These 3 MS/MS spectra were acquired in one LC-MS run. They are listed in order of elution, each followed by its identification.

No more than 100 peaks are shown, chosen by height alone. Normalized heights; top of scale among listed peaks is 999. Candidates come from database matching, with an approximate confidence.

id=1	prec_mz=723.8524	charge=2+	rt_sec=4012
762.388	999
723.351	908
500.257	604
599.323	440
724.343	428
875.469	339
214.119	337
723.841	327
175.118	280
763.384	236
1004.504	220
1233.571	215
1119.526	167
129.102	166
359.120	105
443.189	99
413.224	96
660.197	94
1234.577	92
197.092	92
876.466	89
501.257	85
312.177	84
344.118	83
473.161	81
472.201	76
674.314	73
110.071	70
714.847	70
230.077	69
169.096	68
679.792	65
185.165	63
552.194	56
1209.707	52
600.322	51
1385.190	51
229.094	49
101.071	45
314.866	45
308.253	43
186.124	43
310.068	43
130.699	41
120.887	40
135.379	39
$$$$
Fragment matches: 175.118 -> y1 | 312.177 -> y2 | 413.224 -> y3 | 500.257 -> y4 | 599.323 -> y5 | 762.388 -> y6 | 875.469 -> y7 | 1004.504 -> y8 | 1119.526 -> y9 | 1233.571 -> y10 | 674.314 -> y11^2+ | 214.119 -> b2 | 443.189 -> b4 | 197.092 -> b2-NH3 | 186.124 -> a2 | 714.847 -> precursor-H2O^2+ | 229.094 -> internal-NN | 230.077 -> internal-ND | 344.118 -> internal-NND | 359.120 -> internal-NDE | 472.201 -> internal-NDEI | 473.161 -> internal-NNDE | 110.071 -> imm(H) | 501.257 -> y4 M+1 | 600.322 -> y5 M+1 | 876.466 -> y7 M+1 | 1234.577 -> y10 M+1
Likeliest peptide: VNNDEIYVSTHR
P(correct): 99%
PTMs: none
Molecular formula: C61H95N19O22
Cleavages seen: 11 of 11
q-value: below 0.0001
Precursor neutral mass: 1445.690 Da

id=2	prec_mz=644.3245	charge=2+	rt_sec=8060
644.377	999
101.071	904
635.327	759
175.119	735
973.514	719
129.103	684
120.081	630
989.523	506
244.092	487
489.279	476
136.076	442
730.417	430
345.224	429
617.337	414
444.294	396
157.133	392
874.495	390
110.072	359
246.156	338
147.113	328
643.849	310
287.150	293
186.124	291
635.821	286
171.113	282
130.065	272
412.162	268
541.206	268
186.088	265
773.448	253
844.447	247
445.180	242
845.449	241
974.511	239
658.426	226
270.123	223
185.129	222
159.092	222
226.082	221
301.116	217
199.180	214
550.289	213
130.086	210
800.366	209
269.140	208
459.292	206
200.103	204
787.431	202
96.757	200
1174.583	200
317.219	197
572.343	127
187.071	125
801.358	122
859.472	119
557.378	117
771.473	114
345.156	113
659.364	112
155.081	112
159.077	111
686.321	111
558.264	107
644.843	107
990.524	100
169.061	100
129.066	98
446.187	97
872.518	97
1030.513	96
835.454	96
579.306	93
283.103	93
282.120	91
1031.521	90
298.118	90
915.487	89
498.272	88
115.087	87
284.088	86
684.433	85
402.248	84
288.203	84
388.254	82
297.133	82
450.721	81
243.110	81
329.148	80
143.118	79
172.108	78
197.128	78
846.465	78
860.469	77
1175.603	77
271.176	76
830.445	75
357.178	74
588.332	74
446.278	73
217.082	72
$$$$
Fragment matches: 175.119 -> y1 | 288.203 -> y2 | 402.248 -> y3 | 489.279 -> y4 | 617.337 -> y5 | 730.417 -> y6 | 859.472 -> y7 | 973.514 -> y8 | 271.176 -> y2-NH3 | 297.133 -> b2-H2O | 298.118 -> b2-NH3 | 412.162 -> b3-NH3 | 541.206 -> b4-NH3 | 101.071 -> a1 | 287.150 -> a2 | 635.327 -> precursor-H2O^2+ | 357.178 -> internal-NEL | 159.092 -> imm(W) | 860.469 -> y7 M+1 | 974.511 -> y8 M+1
Likeliest peptide: QWNELQSNLR
P(correct): 99%
PTMs: none
Molecular formula: C55H86N18O18
Cleavages seen: 8 of 9
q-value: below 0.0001
Precursor neutral mass: 1286.634 Da
Probably mixed in: SGHYIQNVDAGGAAEAAGLK, charge 3, m/z 643.65; its peaks: 147.113 -> y1 | 282.120 -> b3 | 317.219 -> y3 | 388.254 -> y4 | 445.180 -> b4 | 459.292 -> y5 | 558.264 -> b5 | 588.332 -> y6 | 787.431 -> y9 | 800.366 -> b7 | 915.487 -> y11 | 1030.513 -> y12

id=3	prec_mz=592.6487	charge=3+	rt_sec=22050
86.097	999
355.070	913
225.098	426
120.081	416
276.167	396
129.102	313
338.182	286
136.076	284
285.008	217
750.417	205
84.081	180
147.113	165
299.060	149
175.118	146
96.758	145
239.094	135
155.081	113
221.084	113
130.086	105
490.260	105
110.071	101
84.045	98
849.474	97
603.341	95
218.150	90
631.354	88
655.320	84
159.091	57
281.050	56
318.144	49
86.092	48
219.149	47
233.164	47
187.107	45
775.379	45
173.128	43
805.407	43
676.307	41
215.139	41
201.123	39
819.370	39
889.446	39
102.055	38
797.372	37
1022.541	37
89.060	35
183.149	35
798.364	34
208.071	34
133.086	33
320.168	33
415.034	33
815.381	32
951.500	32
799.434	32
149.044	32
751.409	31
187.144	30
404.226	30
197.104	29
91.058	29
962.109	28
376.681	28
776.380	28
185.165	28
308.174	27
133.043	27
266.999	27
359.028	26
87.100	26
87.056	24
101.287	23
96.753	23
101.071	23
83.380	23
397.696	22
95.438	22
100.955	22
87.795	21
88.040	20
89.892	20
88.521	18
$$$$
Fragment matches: 147.113 -> y1 | 218.150 -> y2 | 951.500 -> y8 | 1022.541 -> y9 | 225.098 -> b2 | 338.182 -> b3 | 655.320 -> b6 | 129.102 -> y1-H2O | 130.086 -> y1-NH3 | 201.123 -> y2-NH3 | 320.168 -> b3-H2O | 197.104 -> a2 | 318.144 -> internal-PGY | 84.081 -> imm(K-NH3) | 86.097 -> imm(L/I) | 88.040 -> imm(D) | 110.071 -> imm(H) | 136.076 -> imm(Y) | 87.100 -> imm(L/I) M+1
Likeliest peptide: SHLPGYVADYDKIVAK
P(correct): 90%
PTMs: none
Molecular formula: C82H126N20O24
Cleavages seen: 7 of 15
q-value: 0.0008
Precursor neutral mass: 1774.924 Da

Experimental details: The origin of the sample is Trichoplax sp. H2. Sample conditions: material: whole animals. The digesting enzyme was trypsin. Instrument and fragmentation method: Q Exactive, HCD.